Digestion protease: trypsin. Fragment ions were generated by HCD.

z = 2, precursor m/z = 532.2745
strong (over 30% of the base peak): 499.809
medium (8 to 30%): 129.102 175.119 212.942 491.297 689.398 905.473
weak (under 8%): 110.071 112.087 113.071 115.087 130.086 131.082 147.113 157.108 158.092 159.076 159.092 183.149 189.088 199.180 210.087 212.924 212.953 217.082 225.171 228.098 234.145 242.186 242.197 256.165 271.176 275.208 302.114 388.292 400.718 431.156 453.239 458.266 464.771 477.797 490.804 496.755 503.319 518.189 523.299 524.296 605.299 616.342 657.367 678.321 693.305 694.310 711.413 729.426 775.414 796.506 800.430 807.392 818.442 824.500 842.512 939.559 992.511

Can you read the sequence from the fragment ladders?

Converting the precursor at m/z 532.2745 (2+) to neutral mass gives 1062.534 Da.

y ladder, starting at 19.018 for water plus a proton, read from the C-terminus:
y1 147.113: +128.095 = K
y2 275.208: +128.095 = K
y3 388.292: +113.084 = L/I
y4 503.319: +115.027 = D
y5 689.398: +186.079 = W
y6 818.442: +129.044 = E
y7 905.473: +87.031 = S
y8 992.511: +87.038 = S
Intact peptide (MH+) less the final y ion: 71.03 = A

The peptide ASSEWDIKK is the match, with a theoretical mass of 1062.535 Da. Caveat: nothing in these steps tells L from I.

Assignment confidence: very high, 99%
Identified fragments:
y5	689.398
y1-H2O	129.102
y7	905.473
a2	131.082
y2	275.208
y6	818.442
y1	147.113
y4	503.319
y3	388.292
int(SEWD)	518.189
b2	159.076
b3-H2O	228.098
y1-NH3	130.086
Imm-W	159.092
int(EWD)	431.156
y7++	453.239
y6-H2O++	400.718
y6-H2O	800.430
y8++	496.755
y8	992.511